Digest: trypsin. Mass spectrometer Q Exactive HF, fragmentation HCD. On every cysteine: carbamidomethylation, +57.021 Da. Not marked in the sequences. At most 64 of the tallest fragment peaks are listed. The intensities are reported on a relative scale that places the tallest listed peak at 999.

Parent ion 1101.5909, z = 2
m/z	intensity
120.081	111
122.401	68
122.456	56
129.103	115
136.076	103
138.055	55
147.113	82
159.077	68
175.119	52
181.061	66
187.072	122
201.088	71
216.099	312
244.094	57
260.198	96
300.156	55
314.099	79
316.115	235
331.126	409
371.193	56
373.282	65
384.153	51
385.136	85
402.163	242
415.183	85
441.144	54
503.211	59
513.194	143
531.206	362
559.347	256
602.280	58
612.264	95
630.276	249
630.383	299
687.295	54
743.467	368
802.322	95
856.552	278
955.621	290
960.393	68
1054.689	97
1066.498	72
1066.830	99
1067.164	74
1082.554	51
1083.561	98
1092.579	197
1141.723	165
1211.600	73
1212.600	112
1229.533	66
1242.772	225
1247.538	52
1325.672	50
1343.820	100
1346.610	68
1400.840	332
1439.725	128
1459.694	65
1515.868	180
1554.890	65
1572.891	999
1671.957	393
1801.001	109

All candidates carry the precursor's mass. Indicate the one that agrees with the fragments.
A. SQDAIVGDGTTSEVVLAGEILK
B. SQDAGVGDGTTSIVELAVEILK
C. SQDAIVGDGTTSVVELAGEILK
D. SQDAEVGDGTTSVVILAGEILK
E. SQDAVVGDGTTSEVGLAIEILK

Choice D, SQDAEVGDGTTSVVILAGEILK. Matched b and y fragment ions: 11 for A, 7 for B, 11 for C, 28 for D and 11 for E.

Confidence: high, 99%
Identified fragments: 129.103 is y1-H2O+, 147.113 is y1+, 159.077 is int(GT), 187.072 is int(DA), 201.088 is int(AE), 216.099 is b2+, 244.094 is int(QD), 260.198 is y2+, 300.156 is int(AEV), 314.099 is b3-NH3+, 316.115 is int(DAE), 331.126 is b3+, 371.193 is int(LAGE), 373.282 is y3+, 384.153 is b4-H2O+, 385.136 is b4-NH3+, 402.163 is b4+, 415.183 is int(DAEV), 503.211 is a5+, 513.194 is b5-H2O+, 531.206 is b5+, 559.347 is y5+, 602.280 is a6+, 612.264 is b6-H2O+, 630.276 is b6+, 630.383 is y6+, 687.295 is b7+, 743.467 is y7+, 802.322 is b8+, 856.552 is y8+, 955.621 is y9+, 960.393 is b10+, 1054.689 is y10+, 1092.579 is precursor-H2O++, 1141.723 is y11+, 1229.533 is b13-H2O+, 1242.772 is y12+, 1247.538 is b13+, 1343.820 is y13+, 1346.610 is b14+, 1400.840 is y14+, 1459.694 is b15+, 1515.868 is y15+, 1554.890 is y16-H2O+, 1572.891 is y16+, 1671.957 is y17+, 1801.001 is y18+